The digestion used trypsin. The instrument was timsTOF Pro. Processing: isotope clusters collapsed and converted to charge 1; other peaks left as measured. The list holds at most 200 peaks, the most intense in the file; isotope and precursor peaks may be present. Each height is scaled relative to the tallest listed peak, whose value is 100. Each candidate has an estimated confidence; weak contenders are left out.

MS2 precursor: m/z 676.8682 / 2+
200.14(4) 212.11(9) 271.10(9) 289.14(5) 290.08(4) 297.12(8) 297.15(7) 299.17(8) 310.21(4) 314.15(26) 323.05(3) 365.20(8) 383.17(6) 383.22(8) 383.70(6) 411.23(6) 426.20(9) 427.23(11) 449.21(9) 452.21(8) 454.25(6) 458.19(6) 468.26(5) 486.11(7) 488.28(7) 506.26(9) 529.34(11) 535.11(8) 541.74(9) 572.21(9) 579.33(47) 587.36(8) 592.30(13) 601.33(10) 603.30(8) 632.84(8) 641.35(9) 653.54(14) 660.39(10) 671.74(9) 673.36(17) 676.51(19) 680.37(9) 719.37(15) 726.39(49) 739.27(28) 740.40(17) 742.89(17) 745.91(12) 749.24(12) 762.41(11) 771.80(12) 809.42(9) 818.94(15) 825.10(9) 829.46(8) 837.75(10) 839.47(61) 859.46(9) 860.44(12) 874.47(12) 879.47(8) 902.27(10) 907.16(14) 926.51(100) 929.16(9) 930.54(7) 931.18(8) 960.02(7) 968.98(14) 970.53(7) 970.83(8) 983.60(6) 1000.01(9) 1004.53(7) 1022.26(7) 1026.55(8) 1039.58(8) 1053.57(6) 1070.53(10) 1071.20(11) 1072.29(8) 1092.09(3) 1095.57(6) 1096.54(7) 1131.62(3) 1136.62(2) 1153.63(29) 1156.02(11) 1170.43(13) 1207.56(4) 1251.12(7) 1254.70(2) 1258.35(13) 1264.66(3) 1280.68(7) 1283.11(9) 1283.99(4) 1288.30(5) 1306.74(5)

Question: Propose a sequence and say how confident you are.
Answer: AQNLSIFLGSFR
Est. probability: 99%

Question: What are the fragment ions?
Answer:
  297.12 b3-NH3
  314.15 b3
  427.23 b4
  449.21 y4-NH3
  579.33 y5
  632.84 y11-NH3(2+)
  641.35 y11(2+)
  726.39 y6
  839.47 y7
  926.51 y8
  1039.58 y9
  1136.62 y10-NH3
  1153.63 y10
  1264.66 y11-NH3

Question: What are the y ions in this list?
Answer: y5, y6, y7, y8, y9, y10 and y11.

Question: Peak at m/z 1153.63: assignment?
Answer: Peak m/z 1153.63 -> y10: the last 10 residues (NLSIFLGSFR), charge 1+.